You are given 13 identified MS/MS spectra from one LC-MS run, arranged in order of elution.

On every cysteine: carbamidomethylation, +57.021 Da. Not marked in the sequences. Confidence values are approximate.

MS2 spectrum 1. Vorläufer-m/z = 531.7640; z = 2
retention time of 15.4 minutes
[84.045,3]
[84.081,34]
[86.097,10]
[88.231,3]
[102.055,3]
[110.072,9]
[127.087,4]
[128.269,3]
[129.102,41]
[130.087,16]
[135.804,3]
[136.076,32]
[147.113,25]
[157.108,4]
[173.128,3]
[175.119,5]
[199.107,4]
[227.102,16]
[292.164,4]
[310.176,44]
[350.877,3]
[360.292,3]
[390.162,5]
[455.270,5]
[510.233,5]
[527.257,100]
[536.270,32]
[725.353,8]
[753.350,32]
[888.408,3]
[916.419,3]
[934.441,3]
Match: RGPTDPEYK
ID confidence: 90%
Modifications: none | Intensity explained: 88% | Residues whose order the peaks leave open: R1-D5, P6-E7
Identified fragments: 147.113 y(1), 310.176 y(2), 536.270 y(4), 527.257 b(5), 753.350 b(7), 916.419 b(8), 129.102 y(1)-H2O, 130.087 y(1)-NH3, 292.164 y(2)-H2O, 888.408 y(8)-H2O, 510.233 b(5)-NH3, 725.353 a(7), 199.107 internal PT, 227.102 internal PE, 390.162 internal PEY, 84.045 immonium E-H2O, 84.081 immonium K-NH3, 102.055 immonium E, 136.076 immonium Y

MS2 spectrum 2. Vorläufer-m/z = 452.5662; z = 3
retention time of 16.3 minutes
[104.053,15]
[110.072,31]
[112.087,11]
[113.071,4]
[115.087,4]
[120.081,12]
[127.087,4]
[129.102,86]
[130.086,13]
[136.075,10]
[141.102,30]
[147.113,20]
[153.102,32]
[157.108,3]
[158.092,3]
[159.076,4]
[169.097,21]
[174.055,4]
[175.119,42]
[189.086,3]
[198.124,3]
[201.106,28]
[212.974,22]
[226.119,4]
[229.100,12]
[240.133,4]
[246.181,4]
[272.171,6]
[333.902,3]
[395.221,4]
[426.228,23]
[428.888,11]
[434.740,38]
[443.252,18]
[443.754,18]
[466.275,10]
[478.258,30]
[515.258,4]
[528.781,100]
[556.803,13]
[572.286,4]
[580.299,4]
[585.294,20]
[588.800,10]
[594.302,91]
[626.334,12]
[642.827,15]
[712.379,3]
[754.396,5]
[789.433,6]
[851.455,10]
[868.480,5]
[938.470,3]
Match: APMTSPQSQRPR
ID confidence: 99%
Modifications: none | Intensity explained: 61% | Residues whose order the peaks leave open: P6-R10
Identified fragments: 175.119 y(1), 272.171 y(2), 868.480 y(7), 434.740 y(7) 2+, 478.258 y(8) 2+, 528.781 y(9) 2+, 594.302 y(10) 2+, 642.827 y(11) 2+, 428.888 y(11) 3+, 169.097 b(2), 157.108 y(1)-H2O, 158.092 y(1)-NH3, 626.334 y(5)-NH3, 754.396 y(6)-NH3, 851.455 y(7)-NH3, 426.228 y(7)-NH3 2+, 585.294 y(10)-H2O 2+, 141.102 a(2), 189.086 internal TS, 198.124 internal PQ-CO, 201.106 internal PM-CO, 226.119 internal PQ, 229.100 internal PM, 104.053 immonium M, 112.087 immonium R-NH3

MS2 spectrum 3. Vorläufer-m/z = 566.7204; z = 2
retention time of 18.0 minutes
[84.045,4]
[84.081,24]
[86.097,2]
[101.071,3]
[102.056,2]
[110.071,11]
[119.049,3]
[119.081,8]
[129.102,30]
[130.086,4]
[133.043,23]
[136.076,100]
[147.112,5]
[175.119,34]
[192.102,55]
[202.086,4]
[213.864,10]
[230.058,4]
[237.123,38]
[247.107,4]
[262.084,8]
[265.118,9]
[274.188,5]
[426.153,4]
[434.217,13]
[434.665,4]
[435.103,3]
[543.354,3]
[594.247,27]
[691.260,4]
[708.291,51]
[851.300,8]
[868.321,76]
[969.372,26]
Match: YTCNCCVR
ID confidence: 99%
Modifications: only the fixed ones | Intensity explained: 71% | Residues whose order the peaks leave open: none
Identified fragments: 175.119 y(1), 274.188 y(2), 434.217 y(3), 594.247 y(4), 708.291 y(5), 868.321 y(6), 434.665 y(6) 2+, 969.372 y(7), 265.118 b(2), 691.260 y(5)-NH3, 851.300 y(6)-NH3, 426.153 y(6)-NH3 2+, 247.107 b(2)-H2O, 237.123 a(2), 262.084 internal TC, 133.043 immonium C(cam), 136.076 immonium Y

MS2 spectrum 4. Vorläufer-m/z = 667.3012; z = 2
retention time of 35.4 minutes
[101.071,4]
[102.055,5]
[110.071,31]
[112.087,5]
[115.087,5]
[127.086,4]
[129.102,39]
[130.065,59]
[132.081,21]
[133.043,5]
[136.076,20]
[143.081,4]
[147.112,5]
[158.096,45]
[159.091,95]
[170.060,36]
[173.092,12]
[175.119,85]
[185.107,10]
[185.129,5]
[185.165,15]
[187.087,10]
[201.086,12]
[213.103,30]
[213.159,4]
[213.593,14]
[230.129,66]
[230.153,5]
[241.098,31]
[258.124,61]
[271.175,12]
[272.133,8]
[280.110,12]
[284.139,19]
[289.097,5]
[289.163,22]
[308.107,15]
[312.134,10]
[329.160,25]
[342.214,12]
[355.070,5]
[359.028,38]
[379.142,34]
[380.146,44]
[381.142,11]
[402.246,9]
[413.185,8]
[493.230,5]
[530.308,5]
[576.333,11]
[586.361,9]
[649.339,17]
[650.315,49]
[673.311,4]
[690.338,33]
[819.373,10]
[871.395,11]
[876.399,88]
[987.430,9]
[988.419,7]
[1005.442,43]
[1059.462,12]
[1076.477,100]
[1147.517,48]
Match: WAAEGECQINR
ID confidence: 99%
Modifications: only the fixed ones | Intensity explained: 53% | Residues whose order the peaks leave open: none
Identified fragments: 175.119 y(1), 289.163 y(2), 402.246 y(3), 530.308 y(4), 690.338 y(5), 819.373 y(6), 876.399 y(7), 1005.442 y(8), 1076.477 y(9), 1147.517 y(10), 258.124 b(2), 329.160 b(3), 272.133 y(2)-NH3, 673.311 y(5)-NH3, 987.430 y(8)-H2O, 988.419 y(8)-NH3, 1059.462 y(9)-NH3, 230.129 a(2), 115.087 internal AA-CO, 143.081 internal AA, 173.092 internal AE-CO, 201.086 internal AE, 289.097 internal CQ, 101.071 immonium Q, 102.055 immonium E, 112.087 immonium R-NH3, 133.043 immonium C(cam), 159.091 immonium W

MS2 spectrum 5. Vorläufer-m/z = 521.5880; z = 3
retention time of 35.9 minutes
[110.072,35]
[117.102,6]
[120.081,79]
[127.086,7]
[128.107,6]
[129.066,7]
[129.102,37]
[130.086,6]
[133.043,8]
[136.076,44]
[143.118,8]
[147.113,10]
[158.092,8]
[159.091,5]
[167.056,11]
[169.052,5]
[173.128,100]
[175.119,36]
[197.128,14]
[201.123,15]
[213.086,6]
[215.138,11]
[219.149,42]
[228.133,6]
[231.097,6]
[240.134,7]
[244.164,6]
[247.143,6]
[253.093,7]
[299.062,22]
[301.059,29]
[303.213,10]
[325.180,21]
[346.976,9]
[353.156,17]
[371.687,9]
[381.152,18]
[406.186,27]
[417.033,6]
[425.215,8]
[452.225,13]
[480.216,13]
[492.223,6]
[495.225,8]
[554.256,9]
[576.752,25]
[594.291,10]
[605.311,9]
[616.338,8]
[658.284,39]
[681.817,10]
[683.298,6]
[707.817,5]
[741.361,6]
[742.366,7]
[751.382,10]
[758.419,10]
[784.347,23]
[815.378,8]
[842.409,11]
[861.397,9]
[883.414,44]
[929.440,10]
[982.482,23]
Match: SLGADHVVTEEYSR
ID confidence: 99%
Modifications: none | Intensity explained: 37% | Residues whose order the peaks leave open: S1-L2, G3-H6, Y12-S13
Identified fragments: 175.119 y(1), 425.215 y(3), 554.256 y(4), 683.298 y(5), 784.347 y(6), 883.414 y(7), 982.482 y(8), 681.817 y(12) 2+, 201.123 b(2), 158.092 y(1)-NH3, 240.134 b(3)-H2O, 173.128 a(2), 381.152 internal GADH, 110.072 immonium H, 136.076 immonium Y

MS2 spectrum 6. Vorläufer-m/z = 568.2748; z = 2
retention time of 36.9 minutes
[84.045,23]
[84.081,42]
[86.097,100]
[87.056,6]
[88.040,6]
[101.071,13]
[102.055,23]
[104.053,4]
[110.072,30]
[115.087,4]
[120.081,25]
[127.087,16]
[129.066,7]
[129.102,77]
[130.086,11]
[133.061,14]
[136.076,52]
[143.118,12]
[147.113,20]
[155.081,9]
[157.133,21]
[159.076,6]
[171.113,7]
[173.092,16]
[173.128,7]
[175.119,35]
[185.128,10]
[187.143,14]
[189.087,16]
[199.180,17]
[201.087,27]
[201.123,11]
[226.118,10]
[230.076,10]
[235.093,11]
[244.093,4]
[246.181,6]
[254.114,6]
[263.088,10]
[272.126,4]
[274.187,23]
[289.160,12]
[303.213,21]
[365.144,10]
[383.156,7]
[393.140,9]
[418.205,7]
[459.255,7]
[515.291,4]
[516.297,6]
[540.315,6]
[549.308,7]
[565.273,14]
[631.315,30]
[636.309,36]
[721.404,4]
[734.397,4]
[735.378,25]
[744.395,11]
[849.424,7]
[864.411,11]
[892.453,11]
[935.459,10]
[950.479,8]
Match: EAAEVAFENR
ID confidence: 99%
Modifications: none | Intensity explained: 27% | Residues whose order the peaks leave open: E1-A2
Identified fragments: 175.119 y(1), 289.160 y(2), 418.205 y(3), 565.273 y(4), 636.309 y(5), 735.378 y(6), 935.459 y(8), 201.087 b(2), 272.126 b(3), 254.114 b(3)-H2O, 383.156 b(4)-H2O, 102.055 a(1), 173.092 a(2), 84.045 immonium E-H2O, 87.056 immonium N, 120.081 immonium F

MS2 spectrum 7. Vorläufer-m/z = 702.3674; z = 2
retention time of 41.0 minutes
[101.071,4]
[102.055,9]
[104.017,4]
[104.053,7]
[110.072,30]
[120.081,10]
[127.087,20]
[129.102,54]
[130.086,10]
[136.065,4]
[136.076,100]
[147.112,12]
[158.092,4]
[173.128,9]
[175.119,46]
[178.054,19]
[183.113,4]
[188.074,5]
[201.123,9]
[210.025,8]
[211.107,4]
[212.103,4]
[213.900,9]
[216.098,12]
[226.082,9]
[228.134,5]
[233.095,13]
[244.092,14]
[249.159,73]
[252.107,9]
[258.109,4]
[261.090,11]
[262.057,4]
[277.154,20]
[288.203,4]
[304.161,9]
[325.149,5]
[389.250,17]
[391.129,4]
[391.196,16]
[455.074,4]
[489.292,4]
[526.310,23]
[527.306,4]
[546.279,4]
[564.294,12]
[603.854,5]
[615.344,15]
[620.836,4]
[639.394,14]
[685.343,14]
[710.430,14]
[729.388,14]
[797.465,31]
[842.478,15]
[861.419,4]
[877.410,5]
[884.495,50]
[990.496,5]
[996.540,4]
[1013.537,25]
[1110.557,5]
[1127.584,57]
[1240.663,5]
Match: YLNESSALHTLR
ID confidence: 99%
Modifications: none | Intensity explained: 63% | Residues whose order the peaks leave open: none
Identified fragments: 175.119 y(1), 288.203 y(2), 389.250 y(3), 526.310 y(4), 639.394 y(5), 710.430 y(6), 797.465 y(7), 884.495 y(8), 1013.537 y(9), 1127.584 y(10), 564.294 y(10) 2+, 1240.663 y(11), 620.836 y(11) 2+, 277.154 b(2), 391.196 b(3), 158.092 y(1)-NH3, 1110.557 y(10)-NH3, 249.159 a(2), 216.098 internal NE-CO, 226.082 internal NE-H2O, 228.134 internal LN, 244.092 internal NE, 102.055 immonium E, 110.072 immonium H, 136.076 immonium Y

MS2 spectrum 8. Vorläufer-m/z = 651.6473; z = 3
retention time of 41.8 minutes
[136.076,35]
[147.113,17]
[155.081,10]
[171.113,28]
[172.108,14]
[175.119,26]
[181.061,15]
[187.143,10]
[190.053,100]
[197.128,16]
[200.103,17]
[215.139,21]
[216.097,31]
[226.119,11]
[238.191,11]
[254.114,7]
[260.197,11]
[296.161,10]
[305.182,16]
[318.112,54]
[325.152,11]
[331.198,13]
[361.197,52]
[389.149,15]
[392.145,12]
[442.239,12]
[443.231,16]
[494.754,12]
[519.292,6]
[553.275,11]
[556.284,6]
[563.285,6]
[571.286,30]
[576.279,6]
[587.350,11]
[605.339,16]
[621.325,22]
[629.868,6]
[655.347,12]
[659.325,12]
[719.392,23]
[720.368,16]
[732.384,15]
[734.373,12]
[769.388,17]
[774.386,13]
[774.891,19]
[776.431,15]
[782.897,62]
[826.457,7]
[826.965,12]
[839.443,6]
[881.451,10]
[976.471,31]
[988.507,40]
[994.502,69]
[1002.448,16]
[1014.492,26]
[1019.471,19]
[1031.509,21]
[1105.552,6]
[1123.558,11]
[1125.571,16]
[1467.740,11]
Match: [Acetyl]-M[Oxidation]QAPPTFQPQNVNHGTK
ID confidence: 99%
Modifications: acetylation on the N-terminus and oxidation on M1 | Intensity explained: 43% | Residues whose order the peaks leave open: P5-Q8, P9-Q10, G15-T16
Identified fragments: 147.113 y(1), 305.182 y(3), 442.239 y(4), 556.284 y(5), 655.347 y(6), 769.388 y(7), 994.502 y(9), 1467.740 y(13), 734.373 y(13) 2+, 782.897 y(14) 2+, 190.053 b(1), 318.112 b(2), 389.149 b(3), 1105.552 y(10)-NH3, 553.275 y(10)-NH3 2+, 774.386 y(14)-NH3 2+, 254.114 b(2)-CH4SO, 325.152 b(3)-CH4SO, 296.161 internal PPT, 443.231 internal PPTF, 571.286 internal PPTFQ, 774.891 y(14)-NH3 2+ isotope

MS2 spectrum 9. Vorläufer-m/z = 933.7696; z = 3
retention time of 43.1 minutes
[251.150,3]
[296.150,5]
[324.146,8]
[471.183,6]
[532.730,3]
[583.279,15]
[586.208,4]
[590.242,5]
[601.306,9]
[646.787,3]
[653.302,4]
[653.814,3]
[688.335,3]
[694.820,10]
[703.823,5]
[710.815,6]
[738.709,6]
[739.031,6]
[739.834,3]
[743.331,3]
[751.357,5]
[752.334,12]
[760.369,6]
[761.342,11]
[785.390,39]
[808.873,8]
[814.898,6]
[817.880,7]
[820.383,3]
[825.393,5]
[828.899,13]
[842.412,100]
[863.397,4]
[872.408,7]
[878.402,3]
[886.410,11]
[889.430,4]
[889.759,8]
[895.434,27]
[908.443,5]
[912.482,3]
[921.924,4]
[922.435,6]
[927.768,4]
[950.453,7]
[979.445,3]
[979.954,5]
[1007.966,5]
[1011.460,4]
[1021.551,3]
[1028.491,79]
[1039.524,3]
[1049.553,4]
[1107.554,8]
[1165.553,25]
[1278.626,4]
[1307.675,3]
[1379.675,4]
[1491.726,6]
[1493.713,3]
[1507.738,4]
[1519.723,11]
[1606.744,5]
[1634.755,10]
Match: DPSGNDHGRNEIGATLHWGPSPSQNR
ID confidence: 90%
Modifications: none | Intensity explained: 69% | Residues whose order the peaks leave open: D1-N5, H7-E11, G13-A14, P22-R26
Identified fragments: 601.306 y(5), 688.335 y(6), 785.390 y(7), 842.412 y(8), 1028.491 y(9), 1165.553 y(10), 583.279 y(10) 2+, 1278.626 y(11), 1379.675 y(12), 1507.738 y(14), 1107.554 y(20) 2+, 471.183 b(5), 586.208 b(6), 590.242 b(11) 2+, 646.787 b(12) 2+, 710.815 b(14) 2+, 761.342 b(15) 2+, 1634.755 b(16), 817.880 b(16) 2+, 886.410 b(17) 2+, 979.445 b(18) 2+, 1007.966 b(19) 2+, 825.393 y(8)-NH3, 1011.460 y(9)-NH3, 752.334 b(15)-H2O 2+, 808.873 b(16)-H2O 2+, 927.768 precursor-H2O 3+, 251.150 internal LH, 296.150 internal HW-CO, 324.146 internal HW, 979.954 b(18) 2+ isotope

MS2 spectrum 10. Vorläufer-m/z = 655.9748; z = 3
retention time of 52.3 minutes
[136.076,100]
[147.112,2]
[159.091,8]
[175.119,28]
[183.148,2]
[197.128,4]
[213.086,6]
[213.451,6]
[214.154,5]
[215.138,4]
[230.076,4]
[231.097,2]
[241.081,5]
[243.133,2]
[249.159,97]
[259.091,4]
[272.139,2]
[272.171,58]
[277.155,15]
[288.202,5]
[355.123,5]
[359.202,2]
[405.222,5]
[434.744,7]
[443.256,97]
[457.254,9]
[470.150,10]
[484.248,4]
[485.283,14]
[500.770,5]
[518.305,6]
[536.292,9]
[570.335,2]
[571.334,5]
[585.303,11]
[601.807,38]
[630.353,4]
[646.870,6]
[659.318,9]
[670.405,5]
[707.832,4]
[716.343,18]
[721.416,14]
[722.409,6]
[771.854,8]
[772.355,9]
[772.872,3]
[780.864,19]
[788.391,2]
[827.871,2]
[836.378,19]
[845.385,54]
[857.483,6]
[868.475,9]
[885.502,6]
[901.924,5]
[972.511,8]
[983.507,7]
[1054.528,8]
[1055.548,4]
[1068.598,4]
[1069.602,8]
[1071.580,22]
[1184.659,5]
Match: YIEENDMADFPRPVNR
ID confidence: 99%
Modifications: none | Intensity explained: 71% | Residues whose order the peaks leave open: F10-R12, P13-N15
Identified fragments: 175.119 y(1), 485.283 y(4), 885.502 y(7), 443.256 y(7) 2+, 500.770 y(8) 2+, 536.292 y(9) 2+, 601.807 y(10) 2+, 659.318 y(11) 2+, 716.343 y(12) 2+, 780.864 y(13) 2+, 845.385 y(14) 2+, 901.924 y(15) 2+, 277.155 b(2), 272.139 y(2)-NH3, 721.416 y(6)-NH3, 868.475 y(7)-NH3, 434.744 y(7)-NH3 2+, 983.507 y(8)-NH3, 707.832 y(12)-NH3 2+, 771.854 y(13)-H2O 2+, 772.355 y(13)-NH3 2+, 836.378 y(14)-H2O 2+, 249.159 a(2), 197.128 internal PV, 215.138 internal IE-CO, 230.076 internal ND, 231.097 internal EE-CO, 241.081 internal EE-H2O, 243.133 internal IE, 259.091 internal EE, 136.076 immonium Y

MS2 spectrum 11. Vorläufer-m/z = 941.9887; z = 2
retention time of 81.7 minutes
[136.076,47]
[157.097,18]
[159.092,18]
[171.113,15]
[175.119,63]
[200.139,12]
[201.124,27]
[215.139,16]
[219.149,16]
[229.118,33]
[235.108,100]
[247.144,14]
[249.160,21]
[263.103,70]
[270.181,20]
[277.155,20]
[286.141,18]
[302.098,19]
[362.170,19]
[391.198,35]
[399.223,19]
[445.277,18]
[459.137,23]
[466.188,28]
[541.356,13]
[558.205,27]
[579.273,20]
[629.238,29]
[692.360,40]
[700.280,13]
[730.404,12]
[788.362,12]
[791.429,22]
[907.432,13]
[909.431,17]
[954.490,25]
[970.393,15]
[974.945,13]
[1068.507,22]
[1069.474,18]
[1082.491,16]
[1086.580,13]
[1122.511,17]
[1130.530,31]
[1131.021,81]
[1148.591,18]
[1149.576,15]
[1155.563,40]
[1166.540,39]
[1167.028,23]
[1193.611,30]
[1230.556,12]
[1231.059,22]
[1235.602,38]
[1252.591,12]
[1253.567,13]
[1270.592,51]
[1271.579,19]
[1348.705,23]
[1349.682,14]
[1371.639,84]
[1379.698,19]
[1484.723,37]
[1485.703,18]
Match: YLNLWSTQFGDIGLQK
ID confidence: 90%
Modifications: none | Intensity explained: 13% | Residues whose order the peaks leave open: Y1-L2, S6-F9, G10-I12, G13-K16
Identified fragments: 445.277 y(4), 730.404 y(7), 1193.611 y(11), 1379.698 y(12), 277.155 b(2), 391.198 b(3), 249.160 a(2), 136.076 immonium Y, 159.092 immonium W

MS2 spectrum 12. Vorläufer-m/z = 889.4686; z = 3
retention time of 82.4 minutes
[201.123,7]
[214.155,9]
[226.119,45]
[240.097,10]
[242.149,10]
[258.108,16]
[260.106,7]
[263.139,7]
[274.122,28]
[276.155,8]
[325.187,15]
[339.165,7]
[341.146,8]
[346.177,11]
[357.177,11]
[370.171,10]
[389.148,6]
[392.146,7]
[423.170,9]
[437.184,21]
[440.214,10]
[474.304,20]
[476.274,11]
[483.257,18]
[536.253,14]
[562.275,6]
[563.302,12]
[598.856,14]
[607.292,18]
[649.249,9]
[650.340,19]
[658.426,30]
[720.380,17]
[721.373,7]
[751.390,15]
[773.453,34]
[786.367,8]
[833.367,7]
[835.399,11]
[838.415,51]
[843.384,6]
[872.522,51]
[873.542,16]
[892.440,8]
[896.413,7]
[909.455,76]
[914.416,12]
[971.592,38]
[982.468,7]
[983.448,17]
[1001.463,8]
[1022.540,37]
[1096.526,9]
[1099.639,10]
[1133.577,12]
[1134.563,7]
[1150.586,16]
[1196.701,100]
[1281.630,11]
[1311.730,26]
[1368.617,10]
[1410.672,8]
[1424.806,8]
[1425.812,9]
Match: SGPQISSEGASIQIDPQVVDAISLVR
ID confidence: 99%
Modifications: none | Intensity explained: 46% | Residues whose order the peaks leave open: S1-Q4, S6-E8, I12-Q13, A21-I22, S23-R26
Identified fragments: 474.304 y(4), 658.426 y(6), 773.453 y(7), 872.522 y(8), 971.592 y(9), 1099.639 y(10), 1196.701 y(11), 598.856 y(11) 2+, 1311.730 y(12), 1424.806 y(13), 370.171 b(4), 483.257 b(5), 786.367 b(8), 843.384 b(9), 914.416 b(10), 1001.463 b(11), 896.413 b(10)-H2O, 983.448 b(11)-H2O, 1096.526 b(12)-H2O, 240.097 internal EGA-H2O, 258.108 internal EGA, 325.187 internal PQV, 341.146 internal DPQ, 357.177 internal QID, 440.214 internal DPQV, 1425.812 y(13) isotope

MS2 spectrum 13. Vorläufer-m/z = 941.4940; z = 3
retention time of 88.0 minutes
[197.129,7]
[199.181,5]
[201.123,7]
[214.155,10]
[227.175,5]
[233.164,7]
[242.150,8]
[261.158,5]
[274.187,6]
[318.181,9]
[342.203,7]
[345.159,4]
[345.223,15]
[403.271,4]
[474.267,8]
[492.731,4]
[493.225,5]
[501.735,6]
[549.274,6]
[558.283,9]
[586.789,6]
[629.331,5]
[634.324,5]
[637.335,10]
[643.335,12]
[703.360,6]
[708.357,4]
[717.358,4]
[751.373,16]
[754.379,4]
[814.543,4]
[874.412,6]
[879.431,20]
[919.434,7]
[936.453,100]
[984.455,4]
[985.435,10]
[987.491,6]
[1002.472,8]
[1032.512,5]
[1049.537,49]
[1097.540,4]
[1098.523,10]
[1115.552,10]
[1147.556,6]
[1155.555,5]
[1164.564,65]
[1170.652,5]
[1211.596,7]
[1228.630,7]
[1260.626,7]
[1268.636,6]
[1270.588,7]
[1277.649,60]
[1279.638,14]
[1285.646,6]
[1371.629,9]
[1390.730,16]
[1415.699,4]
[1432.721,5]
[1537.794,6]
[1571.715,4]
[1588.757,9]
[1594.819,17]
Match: QLGNKTECALLGFILDLGQNYEAVR
ID confidence: 90%
Modifications: only the fixed ones | Intensity explained: 83% | Residues whose order the peaks leave open: Q1-L2, G3-A9, V24-R25
Identified fragments: 274.187 y(2), 345.223 y(3), 474.267 y(4), 637.335 y(5), 751.373 y(6), 879.431 y(7), 936.453 y(8), 1049.537 y(9), 1164.564 y(10), 1277.649 y(11), 1390.730 y(12), 1537.794 y(13), 1594.819 y(14), 242.150 b(2), 1002.472 b(9), 501.735 b(9) 2+, 1115.552 b(10), 558.283 b(10) 2+, 1228.630 b(11), 1285.646 b(12), 643.335 b(12) 2+, 1432.721 b(13), 919.434 y(8)-NH3, 1032.512 y(9)-NH3, 1260.626 y(11)-NH3, 754.379 b(7)-NH3, 984.455 b(9)-H2O, 985.435 b(9)-NH3, 492.731 b(9)-H2O 2+, 493.225 b(9)-NH3 2+, 1097.540 b(10)-H2O, 1098.523 b(10)-NH3, 549.274 b(10)-H2O 2+, 1268.636 b(12)-NH3, 634.324 b(12)-H2O 2+, 1415.699 b(13)-NH3, 708.357 b(13)-NH3 2+, 214.155 a(2), 199.181 internal LL-CO, 227.175 internal LL, 233.164 internal FI-CO, 261.158 internal FI, 318.181 internal LGF, 342.203 internal ILD, 345.159 internal CAL

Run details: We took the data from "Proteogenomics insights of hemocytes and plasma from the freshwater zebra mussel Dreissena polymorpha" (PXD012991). Origin (species): Dreissena polymorpha. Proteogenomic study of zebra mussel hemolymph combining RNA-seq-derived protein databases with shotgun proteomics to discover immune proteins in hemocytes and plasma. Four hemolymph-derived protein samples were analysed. The proteins underwent trypsin digestion. The experiment used Q Exactive as its mass spectrometer.